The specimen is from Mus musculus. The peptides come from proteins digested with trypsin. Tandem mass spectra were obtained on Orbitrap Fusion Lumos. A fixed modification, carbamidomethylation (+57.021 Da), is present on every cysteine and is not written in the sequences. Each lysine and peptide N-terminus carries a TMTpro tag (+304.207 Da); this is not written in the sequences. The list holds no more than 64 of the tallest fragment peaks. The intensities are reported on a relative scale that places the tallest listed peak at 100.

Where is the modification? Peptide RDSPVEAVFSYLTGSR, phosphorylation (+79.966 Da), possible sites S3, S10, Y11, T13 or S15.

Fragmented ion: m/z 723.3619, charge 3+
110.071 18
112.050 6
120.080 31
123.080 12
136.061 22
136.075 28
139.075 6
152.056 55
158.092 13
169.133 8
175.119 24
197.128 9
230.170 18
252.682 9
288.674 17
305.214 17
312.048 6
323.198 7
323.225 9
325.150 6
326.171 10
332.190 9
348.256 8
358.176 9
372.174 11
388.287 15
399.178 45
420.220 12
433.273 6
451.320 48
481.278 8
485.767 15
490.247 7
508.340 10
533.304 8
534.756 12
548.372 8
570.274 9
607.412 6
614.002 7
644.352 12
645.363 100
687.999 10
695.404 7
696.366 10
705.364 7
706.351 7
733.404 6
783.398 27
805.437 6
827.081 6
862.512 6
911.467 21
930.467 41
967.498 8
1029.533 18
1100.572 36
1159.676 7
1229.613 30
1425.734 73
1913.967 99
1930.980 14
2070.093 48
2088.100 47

The ion evidence from y_8 at 930.467, y_10 at 1100.572 and y_13 at 1425.734 matches a modified S3 and not a modification on S10. Agreement with y_8 at 930.467, y_10 at 1100.572 and y_13 at 1425.734 is found for S3 but not for Y11. ion(s): y_8 at 930.467, y_10 at 1100.572 and y_13 at 1425.734 | fits: S3 | does not fit: T13. Result: site S3, RDS(+79.97)PVEAVFSYLTGSR.

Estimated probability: 0.99
Ions assigned: 120.080 (immonium F), 136.075 (immonium Y), 158.092 (y_1-17), 169.133 (internal PV-28), 175.119 (y_1), 197.128 (internal PV), 288.674 (b_2^2+), 305.214 (cleaved tag), 326.171 (internal PVE), 372.174 (b_3^2+), 420.220 (y_4), 485.767 (b_6-98^2+), 533.304 (y_5), 534.756 (b_6^2+), 570.274 (b_7^2+), 644.352 (b_9-98^2+), 645.363 (b_3-98), 696.366 (y_6), 783.398 (y_7), 930.467 (y_8), 1029.533 (y_9), 1100.572 (y_10), 1229.613 (y_11), 1425.734 (y_13)